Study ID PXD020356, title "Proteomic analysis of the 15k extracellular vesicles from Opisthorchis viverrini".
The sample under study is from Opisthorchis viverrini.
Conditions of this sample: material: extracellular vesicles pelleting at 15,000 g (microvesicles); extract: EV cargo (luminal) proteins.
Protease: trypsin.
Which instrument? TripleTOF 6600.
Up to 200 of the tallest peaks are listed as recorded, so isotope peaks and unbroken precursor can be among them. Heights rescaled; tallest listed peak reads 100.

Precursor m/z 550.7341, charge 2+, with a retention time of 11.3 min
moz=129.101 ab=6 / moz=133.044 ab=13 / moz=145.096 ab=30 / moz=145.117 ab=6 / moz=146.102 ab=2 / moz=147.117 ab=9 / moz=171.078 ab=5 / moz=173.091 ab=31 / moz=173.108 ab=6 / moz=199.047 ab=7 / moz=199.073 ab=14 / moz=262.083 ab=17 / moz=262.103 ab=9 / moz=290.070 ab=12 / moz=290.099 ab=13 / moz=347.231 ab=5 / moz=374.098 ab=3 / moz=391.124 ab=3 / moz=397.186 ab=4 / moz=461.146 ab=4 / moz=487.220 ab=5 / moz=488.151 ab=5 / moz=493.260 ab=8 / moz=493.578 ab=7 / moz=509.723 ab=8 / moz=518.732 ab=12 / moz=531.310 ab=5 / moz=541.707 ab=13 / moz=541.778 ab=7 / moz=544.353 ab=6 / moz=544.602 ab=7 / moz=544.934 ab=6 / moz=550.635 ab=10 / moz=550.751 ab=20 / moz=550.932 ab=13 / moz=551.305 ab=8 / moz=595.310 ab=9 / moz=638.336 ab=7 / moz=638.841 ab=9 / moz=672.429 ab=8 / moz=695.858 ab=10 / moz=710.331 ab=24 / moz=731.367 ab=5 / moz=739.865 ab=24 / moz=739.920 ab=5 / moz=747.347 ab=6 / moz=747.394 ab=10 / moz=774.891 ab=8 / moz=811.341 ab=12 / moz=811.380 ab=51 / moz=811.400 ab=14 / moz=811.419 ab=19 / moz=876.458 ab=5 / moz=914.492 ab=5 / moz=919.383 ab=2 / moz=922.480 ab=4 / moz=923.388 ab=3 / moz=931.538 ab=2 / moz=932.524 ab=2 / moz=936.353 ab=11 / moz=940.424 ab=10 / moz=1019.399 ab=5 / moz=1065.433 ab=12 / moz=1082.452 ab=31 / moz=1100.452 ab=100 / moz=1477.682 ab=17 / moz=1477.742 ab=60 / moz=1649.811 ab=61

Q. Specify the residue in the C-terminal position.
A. K = lysine.

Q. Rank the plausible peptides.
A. C[Carbamidomethyl]ETDM[Oxidation]TSIK
ID confidence: secure

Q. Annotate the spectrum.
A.
y1-H2O 129.101
a1 133.044
a2 262.083
y3 347.231
b3 391.124
y7-H2O 2+ 397.186
b4-H2O 488.151
precursor-CH4SO 2+ 518.732
y5-CH4SO 531.310
y5 595.310
y6 710.331
y7 811.380
y8-NH3 923.388
b8-H2O 936.353
y8 940.424
precursor 1100.452

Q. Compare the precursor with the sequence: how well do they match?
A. Against the calculated m/z of 550.7336, the error is +1.0 ppm.

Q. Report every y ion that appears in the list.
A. y3, y5, y6, y7 and y8.